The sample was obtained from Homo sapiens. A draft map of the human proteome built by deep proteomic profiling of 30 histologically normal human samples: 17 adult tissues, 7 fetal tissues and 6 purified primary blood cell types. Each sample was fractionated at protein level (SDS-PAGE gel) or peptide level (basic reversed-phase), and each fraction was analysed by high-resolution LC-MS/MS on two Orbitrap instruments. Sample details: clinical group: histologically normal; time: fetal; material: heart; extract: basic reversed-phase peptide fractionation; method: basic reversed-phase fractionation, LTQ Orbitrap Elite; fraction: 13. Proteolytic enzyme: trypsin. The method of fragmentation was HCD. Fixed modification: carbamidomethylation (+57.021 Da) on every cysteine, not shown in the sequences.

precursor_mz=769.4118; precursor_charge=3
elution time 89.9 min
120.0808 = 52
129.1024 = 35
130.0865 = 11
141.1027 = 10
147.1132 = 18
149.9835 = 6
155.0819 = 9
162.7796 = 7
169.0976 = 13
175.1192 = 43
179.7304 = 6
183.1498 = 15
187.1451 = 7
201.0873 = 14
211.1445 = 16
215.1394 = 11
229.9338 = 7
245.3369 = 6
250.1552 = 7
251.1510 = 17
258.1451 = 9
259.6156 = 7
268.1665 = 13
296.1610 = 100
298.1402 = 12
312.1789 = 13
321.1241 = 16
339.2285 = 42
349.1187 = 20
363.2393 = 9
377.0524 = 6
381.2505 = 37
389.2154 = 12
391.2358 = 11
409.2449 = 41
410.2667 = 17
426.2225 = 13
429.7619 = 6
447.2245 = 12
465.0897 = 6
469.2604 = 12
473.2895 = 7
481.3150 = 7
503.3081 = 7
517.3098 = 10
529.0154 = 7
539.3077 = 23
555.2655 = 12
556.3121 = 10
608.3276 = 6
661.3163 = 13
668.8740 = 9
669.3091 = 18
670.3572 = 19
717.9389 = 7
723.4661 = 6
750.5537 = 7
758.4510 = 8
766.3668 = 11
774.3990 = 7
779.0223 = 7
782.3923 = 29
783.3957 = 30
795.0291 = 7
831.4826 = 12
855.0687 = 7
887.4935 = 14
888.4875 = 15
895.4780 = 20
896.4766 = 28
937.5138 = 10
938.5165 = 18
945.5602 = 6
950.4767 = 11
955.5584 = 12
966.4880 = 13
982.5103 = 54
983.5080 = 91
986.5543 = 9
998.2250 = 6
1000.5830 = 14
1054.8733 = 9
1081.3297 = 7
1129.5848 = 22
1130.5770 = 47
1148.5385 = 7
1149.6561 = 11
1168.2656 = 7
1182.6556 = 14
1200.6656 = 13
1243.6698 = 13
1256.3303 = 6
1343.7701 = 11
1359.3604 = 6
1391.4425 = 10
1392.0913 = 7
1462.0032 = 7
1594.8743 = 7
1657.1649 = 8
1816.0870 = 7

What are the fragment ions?
y(1) +R at 175.1192, y(2) +H at 312.1789, y(3) +N at 426.2225, y(4) +E at 555.2655, y(5) +N at 669.3091, y(6) +L at 782.3923, y(7) +L at 895.4780, y(8) +S at 982.5103, y(9) +F at 1129.5848, y(11)++ +PL at 670.3572, imm F at 120.0808

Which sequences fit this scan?
QQAAELRLGPLFSLLNENHR
Posterior probability: 90%
Other possibilities: nothing close